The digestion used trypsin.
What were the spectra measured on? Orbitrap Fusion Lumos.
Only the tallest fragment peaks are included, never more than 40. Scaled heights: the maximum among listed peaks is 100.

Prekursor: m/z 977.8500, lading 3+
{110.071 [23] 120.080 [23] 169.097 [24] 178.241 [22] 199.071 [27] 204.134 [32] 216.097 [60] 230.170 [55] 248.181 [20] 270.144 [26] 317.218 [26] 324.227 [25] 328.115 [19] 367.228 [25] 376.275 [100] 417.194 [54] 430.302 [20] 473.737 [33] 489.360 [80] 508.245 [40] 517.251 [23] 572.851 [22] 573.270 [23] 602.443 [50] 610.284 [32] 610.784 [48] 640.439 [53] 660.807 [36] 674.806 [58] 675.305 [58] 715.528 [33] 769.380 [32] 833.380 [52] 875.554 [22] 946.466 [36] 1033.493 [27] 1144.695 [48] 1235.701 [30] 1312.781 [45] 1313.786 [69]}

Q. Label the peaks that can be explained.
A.
376.28,y1
489.36,y2
602.44,y3
715.53,y4
875.55,y5
1144.70,y8
572.85,y8++
1312.78,y10
367.23,b1
833.38,b5
417.19,b5++
946.47,b6
473.74,b6++
1033.49,b7
517.25,b7++
610.28,b9++
674.81,b10++
769.38,b5-CH4SO
508.25,b7-H2O++
169.10,int(AP)
270.14,int(TAP)
110.07,H immonium
120.08,F immonium
230.17,intact tag
610.78,b9++ 13C
675.31,b10++ 13C
1313.79,y10 13C

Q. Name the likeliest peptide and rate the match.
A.
1. [TMT6plex]-HM[Oxidation]GFDISEGEVTAPAPATC[Carbamidomethyl]LILK[TMT6plex]: 0.99

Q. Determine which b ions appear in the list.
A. b1, b5, b6, b7, b9 and b10.

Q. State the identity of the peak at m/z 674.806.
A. m/z 674.806 corresponds to b10++, i.e. the first 10 residues (HMGFDISEGE), charge 2+.

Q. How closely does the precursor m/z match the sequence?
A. Compared with the calculated m/z (977.8502), the error amounts to -0.2 ppm.

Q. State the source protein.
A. Phospholysine phosphohistidine inorganic pyrophosphate phosphatase (LHPP, A0ABI7WQA4), residues 70 to 92.